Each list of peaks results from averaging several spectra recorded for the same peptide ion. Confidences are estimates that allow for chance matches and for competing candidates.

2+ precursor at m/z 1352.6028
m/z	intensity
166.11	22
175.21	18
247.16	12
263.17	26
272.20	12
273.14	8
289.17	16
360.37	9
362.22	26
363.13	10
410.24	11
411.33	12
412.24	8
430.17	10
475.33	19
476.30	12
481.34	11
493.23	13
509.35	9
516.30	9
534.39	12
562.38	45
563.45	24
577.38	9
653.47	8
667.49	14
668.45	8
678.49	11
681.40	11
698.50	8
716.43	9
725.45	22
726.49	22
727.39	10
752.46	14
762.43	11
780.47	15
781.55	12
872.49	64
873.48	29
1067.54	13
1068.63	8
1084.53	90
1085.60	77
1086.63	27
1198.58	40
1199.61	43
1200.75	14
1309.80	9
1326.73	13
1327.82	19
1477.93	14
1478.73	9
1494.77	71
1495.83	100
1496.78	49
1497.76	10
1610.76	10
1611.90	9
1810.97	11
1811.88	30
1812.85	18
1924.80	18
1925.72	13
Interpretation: VM(ox)DFTGILSNDPAQN(deam)PDFYSWNR
Estimated confidence: 0.50
Other possibilities: VM(ox)DFTGILSNDPAQ(deam)NPDFYSWNR (prob. 0.35); VM(ox)DFTGILSN(deam)DPAQNPDFYSWNR (prob. 0.10)
Fragment ions, assuming the first: 175.21 -> y1 +R, 289.17 -> y2 +N, 475.33 -> y3 +W, 562.38 -> y4 +S, 725.45 -> y5 +Y, 872.49 -> y6 +F, 1084.53 -> y8 +PD, 1199.61 -> y9 +N(deam), 1327.82 -> y10 +Q, 1495.83 -> y12 +PA, 1610.76 -> y13 +D, 1811.88 -> y15 +SN, 1924.80 -> y16 +L, 247.16 -> b2 +VM(ox), 362.22 -> b3 +D, 509.35 -> b4 +F, 667.49 -> b6 +TG, 780.47 -> b7 +I, 272.20 -> y2-NH3, 1067.54 -> y8-NH3, 762.43 -> b7-H2O, 481.34 -> a4, 752.46 -> a7, 873.48 -> y6 M+1, 1068.63 -> y8-NH3 M+1, 1085.60 -> y8 M+1, 1200.75 -> y9 M+1, 1496.78 -> y12 M+1, 1611.90 -> y13 M+1, 1812.85 -> y15 M+1, 1925.72 -> y16 M+1

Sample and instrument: Taxon: Zea mays. These are HCD spectra. Fragment masses are of low resolution, good to about 0.5 m/z.